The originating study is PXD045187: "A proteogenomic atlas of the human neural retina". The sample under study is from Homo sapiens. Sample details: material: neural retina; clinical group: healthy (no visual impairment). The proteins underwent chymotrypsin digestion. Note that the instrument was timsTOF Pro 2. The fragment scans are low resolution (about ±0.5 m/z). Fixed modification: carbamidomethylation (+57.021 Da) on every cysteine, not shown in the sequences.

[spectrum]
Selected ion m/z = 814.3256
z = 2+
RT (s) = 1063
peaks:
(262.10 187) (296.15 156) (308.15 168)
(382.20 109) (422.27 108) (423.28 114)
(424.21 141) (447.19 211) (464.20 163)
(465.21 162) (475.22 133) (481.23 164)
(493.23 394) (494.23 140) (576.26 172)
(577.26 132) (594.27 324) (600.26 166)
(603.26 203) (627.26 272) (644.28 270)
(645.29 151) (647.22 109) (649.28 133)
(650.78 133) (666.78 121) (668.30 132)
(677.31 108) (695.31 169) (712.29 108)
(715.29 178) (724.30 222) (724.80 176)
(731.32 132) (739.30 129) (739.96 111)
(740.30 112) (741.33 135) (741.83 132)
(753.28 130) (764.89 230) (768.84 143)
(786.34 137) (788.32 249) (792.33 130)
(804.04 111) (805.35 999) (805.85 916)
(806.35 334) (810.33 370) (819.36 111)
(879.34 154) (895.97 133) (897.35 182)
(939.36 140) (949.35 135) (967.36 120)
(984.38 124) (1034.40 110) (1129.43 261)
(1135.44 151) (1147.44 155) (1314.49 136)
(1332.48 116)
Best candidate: SGYGQTTDSSYGQNY (0.99)
Mass error: -4.2 ppm; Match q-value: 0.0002; Source protein: TATA-binding protein-associated factor 2N (TAF15, Q92804); Location: 36-50; Species: Homo sapiens; Order not fixed by the main ion series: S1-Y3, G4-Q5, N14-Y15
Assignments: 296.15 [y2]; 308.15 [b3]; 424.21 [y3]; 464.20 [y4-NH3]; 475.22 [b5-H2O]; 481.23 [y4]; 493.23 [b5]; 494.23 [b5 iso1]; 576.26 [b6-H2O]; 594.27 [b6]; 627.26 [y5-NH3]; 644.28 [y5]; 645.29 [y5 iso1]; 677.31 [b7-H2O]; 695.31 [b7]; 731.32 [y6]; 792.33 [b8-H2O]; 805.35 [parent-H2O++]; 810.33 [b8]; 879.34 [b9-H2O]; 897.35 [b9]; 967.36 [b10-NH3]; 984.38 [b10]; 1034.40 [y9]; 1129.43 [b11-H2O]; 1135.44 [y10]; 1147.44 [b11]; 1314.49 [b13-H2O]; 1332.48 [b13]